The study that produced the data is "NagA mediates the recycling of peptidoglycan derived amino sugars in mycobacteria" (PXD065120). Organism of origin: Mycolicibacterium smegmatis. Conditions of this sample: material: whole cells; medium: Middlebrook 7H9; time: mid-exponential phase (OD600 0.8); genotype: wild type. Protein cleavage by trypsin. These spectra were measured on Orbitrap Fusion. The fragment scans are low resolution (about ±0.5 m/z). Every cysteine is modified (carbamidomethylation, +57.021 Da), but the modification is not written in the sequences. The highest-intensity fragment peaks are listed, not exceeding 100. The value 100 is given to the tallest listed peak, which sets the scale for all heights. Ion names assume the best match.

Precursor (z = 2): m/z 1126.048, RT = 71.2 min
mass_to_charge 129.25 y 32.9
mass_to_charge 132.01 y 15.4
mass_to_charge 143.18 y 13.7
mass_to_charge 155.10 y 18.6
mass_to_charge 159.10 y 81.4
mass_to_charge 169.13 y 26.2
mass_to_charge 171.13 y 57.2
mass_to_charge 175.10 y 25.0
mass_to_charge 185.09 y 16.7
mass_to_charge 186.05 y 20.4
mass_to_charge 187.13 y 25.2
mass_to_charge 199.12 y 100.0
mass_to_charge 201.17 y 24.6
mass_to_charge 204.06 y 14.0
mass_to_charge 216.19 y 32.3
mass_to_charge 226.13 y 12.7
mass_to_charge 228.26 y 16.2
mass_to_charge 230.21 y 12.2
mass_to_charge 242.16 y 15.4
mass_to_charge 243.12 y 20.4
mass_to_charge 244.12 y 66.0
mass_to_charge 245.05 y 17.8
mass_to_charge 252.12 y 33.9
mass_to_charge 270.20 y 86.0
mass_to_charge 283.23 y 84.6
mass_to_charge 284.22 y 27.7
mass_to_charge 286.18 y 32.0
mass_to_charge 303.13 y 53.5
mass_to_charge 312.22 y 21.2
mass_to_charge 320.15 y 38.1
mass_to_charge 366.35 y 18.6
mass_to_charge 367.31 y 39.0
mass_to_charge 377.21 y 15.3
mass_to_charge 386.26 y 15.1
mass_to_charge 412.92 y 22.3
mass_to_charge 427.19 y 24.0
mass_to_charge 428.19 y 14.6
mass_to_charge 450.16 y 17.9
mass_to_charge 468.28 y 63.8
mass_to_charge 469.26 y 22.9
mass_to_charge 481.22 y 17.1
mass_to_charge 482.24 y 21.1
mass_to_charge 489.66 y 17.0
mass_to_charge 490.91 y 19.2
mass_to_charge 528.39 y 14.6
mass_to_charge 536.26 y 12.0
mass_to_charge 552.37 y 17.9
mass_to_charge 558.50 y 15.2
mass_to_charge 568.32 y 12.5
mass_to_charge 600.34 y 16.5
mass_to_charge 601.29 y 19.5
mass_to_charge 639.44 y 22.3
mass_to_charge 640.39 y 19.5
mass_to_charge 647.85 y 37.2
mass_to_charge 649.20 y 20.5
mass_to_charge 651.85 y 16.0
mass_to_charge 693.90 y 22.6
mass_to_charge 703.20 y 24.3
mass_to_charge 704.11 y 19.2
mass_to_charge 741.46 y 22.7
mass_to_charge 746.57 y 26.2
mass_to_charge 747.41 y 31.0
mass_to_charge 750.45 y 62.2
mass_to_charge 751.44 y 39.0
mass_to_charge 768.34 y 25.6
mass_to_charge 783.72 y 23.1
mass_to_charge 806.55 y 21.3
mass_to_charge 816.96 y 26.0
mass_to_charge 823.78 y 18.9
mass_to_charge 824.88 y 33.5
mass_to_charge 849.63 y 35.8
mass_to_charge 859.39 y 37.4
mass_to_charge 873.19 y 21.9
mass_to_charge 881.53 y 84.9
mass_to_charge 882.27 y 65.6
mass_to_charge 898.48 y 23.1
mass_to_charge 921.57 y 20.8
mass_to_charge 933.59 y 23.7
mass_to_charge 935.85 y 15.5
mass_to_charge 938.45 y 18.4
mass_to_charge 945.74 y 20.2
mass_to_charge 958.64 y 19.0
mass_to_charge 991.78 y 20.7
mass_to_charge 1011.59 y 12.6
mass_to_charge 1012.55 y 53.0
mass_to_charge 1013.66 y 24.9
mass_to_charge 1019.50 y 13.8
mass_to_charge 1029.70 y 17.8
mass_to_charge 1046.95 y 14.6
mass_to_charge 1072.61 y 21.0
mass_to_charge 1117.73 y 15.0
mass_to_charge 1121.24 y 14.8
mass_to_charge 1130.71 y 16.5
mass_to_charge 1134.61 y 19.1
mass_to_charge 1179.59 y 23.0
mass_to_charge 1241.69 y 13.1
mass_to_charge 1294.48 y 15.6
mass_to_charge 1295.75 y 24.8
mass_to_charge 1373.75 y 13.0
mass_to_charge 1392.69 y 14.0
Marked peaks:
320.15	y2 +WD
377.21	y3 +G
1179.59	y11
199.12	b2 +TP
270.20	b3 +A
367.31	b4 +P
468.28	b5 +T
750.45	b8 +PGK
1072.61	b11 +PPQ
881.53	b18(2+)
252.12	b3-H2O
171.13	a2
242.16	a3
159.10	immonium W
469.26	b5 iso1
751.44	b8 iso1
Sequences that fit:
- TPAPTPGKPPQGSTSIEDIGWD: confident
Mods: none
Explained intensity: 29%
Species: Mycolicibacterium smegmatis
Order taken from the database: T1-P2, P6-K8, P9-Q11, G12-D18, W21-D22